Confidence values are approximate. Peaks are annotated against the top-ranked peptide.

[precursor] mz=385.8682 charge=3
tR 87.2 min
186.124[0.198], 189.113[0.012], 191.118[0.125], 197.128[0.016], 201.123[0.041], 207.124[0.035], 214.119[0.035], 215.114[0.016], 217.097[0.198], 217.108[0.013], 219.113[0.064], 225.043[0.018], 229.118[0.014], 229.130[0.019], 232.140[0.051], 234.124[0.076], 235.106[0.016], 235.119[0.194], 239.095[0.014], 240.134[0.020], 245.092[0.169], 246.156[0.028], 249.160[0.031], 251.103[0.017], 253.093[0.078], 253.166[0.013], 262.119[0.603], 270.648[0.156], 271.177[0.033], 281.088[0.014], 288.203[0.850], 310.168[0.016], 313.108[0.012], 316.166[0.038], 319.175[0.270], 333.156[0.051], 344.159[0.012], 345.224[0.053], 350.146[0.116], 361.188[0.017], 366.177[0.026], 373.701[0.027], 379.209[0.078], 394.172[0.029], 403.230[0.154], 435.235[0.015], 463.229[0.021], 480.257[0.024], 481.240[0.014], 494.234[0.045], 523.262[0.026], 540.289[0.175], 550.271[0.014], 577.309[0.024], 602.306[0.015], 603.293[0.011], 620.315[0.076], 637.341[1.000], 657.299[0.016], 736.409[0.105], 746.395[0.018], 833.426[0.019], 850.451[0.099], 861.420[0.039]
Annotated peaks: {"y(5)": 637.341, "y(2)": 288.203, "internal-FN": 262.119, "y(5)++": 319.175, "internal-NV-CO": 186.124, "internal-PH": 235.119, "y(4)": 540.289, "y(4)++": 270.648, "y(3)": 403.230, "internal-AF-CO": 191.118, "internal-PHD": 350.146, "y(6)": 736.409, "y(7)": 850.451, "internal-HD": 253.093, "internal-FN-CO": 234.124, "y(5)-NH3": 620.315, "internal-AF": 219.113, "internal-AFN": 333.156, "internal-DL-CO": 201.123, "internal-NV": 214.119, "internal-PH-CO": 207.124, "y(2)-NH3": 271.177, "y(4)-NH3": 523.262, "internal-HDL": 366.177, "internal-PHDL": 463.229, "y(7)-NH3": 833.426, "internal-FNV": 361.188, "internal-VP": 197.128, "y(5)-H2O++": 310.168, "internal-DL": 229.118}
Match: SAFNVPHDLR - 99%
Monoisotopic mass: 1154.5833 Da
Precursor mass error: -0.4 ppm
Protein match: Valine--tRNA ligase (valS, Q8KC74)
Protein positions: 765-774
Species: Chlorobaculum tepidum
Observed mass: 1154.583 Da
Order not fixed by the main ion series: S1-F3, L9-R10

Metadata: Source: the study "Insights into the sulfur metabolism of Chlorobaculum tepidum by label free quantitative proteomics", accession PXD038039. The sample derives from Chlorobaculum tepidum TLS. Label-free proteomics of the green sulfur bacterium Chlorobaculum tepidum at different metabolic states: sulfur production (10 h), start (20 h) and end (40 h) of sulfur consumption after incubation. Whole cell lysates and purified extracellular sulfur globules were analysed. Conditions of this sample: material: whole cell lysate; time: 40 hours post incubation. Enzyme used for proteolysis: trypsin. Fragmentation = HCD.